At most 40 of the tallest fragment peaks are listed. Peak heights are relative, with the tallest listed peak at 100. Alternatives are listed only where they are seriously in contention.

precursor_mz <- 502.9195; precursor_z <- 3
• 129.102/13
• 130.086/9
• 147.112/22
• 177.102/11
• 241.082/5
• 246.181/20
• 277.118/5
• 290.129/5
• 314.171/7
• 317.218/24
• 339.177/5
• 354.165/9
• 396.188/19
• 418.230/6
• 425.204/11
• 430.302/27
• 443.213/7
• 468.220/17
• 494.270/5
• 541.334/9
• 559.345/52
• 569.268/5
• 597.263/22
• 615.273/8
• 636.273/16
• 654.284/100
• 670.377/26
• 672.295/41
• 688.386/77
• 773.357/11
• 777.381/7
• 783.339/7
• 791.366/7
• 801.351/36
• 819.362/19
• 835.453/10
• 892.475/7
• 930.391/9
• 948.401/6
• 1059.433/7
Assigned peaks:
147.112	y1+ +K
246.181	y2+ +V
317.218	y3+ +A
430.302	y4+ +L
559.345	y5+ +E
688.386	y6+ +E
835.453	y7+ +F
418.230	y7++
892.475	y8+ +G
615.273	b5+
672.295	b6+ +G
819.362	b7+ +F
948.401	b8+ +E
129.102	y1-H2O+
130.086	y1-NH3+
541.334	y5-H2O+
670.377	y6-H2O+
339.177	b3-H2O+
468.220	b4-H2O+
597.263	b5-H2O+
654.284	b6-H2O+
801.351	b7-H2O+
930.391	b8-H2O+
1059.433	b9-H2O+
791.366	a7+
277.118	internal-FE
314.171	internal-ELA
443.213	internal-EELA
Ranked matches:
1. EAREEGFEELAVK - 99%
Molecular formula: C65H103N17O24 | Calculated mass: 1505.7362 Da | Intensity explained: 84% | Bonds covered: 8 of 12 | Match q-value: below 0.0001 | Order not shown by the fragments: E1-E5

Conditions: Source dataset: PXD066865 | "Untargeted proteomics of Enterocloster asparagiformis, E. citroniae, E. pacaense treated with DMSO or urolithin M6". The proteins had been digested by trypsin. Spectra were acquired on Orbitrap Fusion.